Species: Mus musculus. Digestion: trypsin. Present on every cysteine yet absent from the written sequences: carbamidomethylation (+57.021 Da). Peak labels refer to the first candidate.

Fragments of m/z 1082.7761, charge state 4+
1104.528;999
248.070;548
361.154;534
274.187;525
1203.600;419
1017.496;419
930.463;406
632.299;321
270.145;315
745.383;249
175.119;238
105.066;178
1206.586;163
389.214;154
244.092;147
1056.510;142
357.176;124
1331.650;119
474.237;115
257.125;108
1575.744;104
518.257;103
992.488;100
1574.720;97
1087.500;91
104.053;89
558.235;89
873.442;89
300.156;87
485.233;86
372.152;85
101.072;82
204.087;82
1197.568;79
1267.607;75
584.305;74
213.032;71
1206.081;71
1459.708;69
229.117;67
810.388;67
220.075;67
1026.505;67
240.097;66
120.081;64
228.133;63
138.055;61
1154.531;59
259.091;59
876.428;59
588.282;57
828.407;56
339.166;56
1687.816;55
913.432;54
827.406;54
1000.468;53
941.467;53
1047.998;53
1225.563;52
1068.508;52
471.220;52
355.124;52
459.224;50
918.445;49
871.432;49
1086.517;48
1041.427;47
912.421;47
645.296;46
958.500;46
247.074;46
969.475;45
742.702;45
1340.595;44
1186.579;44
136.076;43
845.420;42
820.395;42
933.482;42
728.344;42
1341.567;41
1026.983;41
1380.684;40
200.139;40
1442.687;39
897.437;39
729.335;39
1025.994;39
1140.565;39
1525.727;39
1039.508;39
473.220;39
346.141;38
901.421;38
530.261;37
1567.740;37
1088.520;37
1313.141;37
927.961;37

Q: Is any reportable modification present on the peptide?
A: No reportable modification.

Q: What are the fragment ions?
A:
101.072 immonium Q
104.053 immonium M
175.119 y1
200.139 int LN-CO
220.075 a2
228.133 int LN
229.117 int LD
244.092 int DQ
247.074 int DM
248.070 b2
257.125 int QQ
259.091 int EE
274.187 y2
300.156 int IAD
346.141 int DMV
357.176 int LDQ
361.154 b3
372.152 int DQQ
389.214 y3
459.224 int DMVL
471.220 int DQQV
474.237 b4
485.233 int LDQQ
518.257 y4
588.282 b5
632.299 y5
645.296 b6
728.344 b7-H2O
745.383 y6
820.395 b15 2+
827.406 b8-H2O
828.407 b8-H2O isotope
845.420 b8
873.442 y7
913.432 y8-NH3
930.463 y8
941.467 b9-NH3
958.500 b9
1000.468 y9-NH3
1017.496 y9
1047.998 b19-NH3 2+
1056.510 b19 2+
1087.500 y10-NH3
1104.528 y10
1186.579 y11-NH3
1197.568 b22-NH3 2+
1203.600 y11
1206.081 b22 2+
1206.586 b22 2+ isotope
1331.650 y12
1442.687 y13-NH3
1459.708 y13
1687.816 y15

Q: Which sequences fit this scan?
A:
1) SCILNGTVLLDMHANTIEEIADMVLDQQVSSGQLNEDVR (secure)

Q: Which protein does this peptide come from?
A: Sodium-driven chloride bicarbonate exchanger (Slc4a10, Q5DTL9), residues 172 to 210.

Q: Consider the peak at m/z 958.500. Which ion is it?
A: m/z 958.500, ion b9, the first 9 residues (SCILNGTVL), charge 1+.

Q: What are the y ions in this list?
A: y1, y2, y3, y4, y5, y6, y7, y8, y9, y10, y11, y12, y13 and y15.

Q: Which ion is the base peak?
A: At m/z 1104.528 the ion is y10, which denotes the last 10 residues (SSGQLNEDVR), charge 1+.